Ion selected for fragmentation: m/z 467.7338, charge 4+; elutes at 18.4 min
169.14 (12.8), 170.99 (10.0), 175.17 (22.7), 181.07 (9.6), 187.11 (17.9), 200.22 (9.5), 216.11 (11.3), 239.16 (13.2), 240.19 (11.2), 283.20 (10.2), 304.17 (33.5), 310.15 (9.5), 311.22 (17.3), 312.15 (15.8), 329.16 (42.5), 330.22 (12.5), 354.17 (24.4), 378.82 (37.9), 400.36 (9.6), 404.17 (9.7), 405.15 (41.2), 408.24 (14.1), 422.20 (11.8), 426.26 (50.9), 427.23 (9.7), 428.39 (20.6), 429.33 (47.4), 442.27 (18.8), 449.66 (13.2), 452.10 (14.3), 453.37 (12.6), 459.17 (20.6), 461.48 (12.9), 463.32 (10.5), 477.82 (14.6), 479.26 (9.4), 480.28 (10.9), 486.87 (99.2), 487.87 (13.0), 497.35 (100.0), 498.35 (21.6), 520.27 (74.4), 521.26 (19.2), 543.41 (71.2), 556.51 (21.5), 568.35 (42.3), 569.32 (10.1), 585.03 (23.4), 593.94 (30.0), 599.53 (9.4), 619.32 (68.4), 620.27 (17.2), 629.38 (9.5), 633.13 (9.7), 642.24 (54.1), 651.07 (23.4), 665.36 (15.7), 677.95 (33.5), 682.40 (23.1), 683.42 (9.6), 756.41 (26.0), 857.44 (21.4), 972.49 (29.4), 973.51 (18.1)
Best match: KAEPAANTIDTHVSEER
Certainty: 99%
Mods: none
Chemical formula: C77H126N24O30
Calculated mass: 1866.9072 Da
Precursor error: -0.6 ppm
Explained intensity: 66%
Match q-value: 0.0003
Taxon: Ruminiclostridium cellulolyticum
Observed mass: 1866.906 Da
Peak labels: y1 (175.17); b2 (200.22); y2 (304.17); y5 2+ (310.15); b3-H2O (311.22); b3 (329.16); y6 2+ (378.82); b4-H2O (408.24); b4 (426.26); b4 isotope (427.23); y7 2+ (429.33); precursor-H2O 4+ (463.32); b5-NH3 (480.28); y8 2+ (486.87); b5 (497.35); b5 isotope (498.35); y4 (520.27); y4 isotope (521.26); y9 2+ (543.41); b6 (568.35); b6 isotope (569.32); y10 2+ (593.94); y5 (619.32); y5 isotope (620.27); y11 2+ (651.07); b7-NH3 (665.36); b7 (682.40); b7 isotope (683.42); y6 (756.41); y7 (857.44); y8 (972.49); y8 isotope (973.51)

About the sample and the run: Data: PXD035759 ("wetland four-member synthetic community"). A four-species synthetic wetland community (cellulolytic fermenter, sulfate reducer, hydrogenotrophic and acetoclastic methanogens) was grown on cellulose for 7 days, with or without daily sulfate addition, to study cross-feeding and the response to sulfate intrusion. The sample: organism: Ruminiclostridium cellulolyticum + Desulfovibrio vulgaris + Methanospirillum hungatei + Methanosaeta concilii; strain: H10 + Hildenborough + JF-1 + GP6; material: cells (quad-culture cell pellet); medium: modified VM medium with 10 g/L cellulose. Digest: trypsin. MS/MS on LTQ Orbitrap Elite, fragmentation by HCD. The fragment scans are low resolution (about ±0.5 m/z).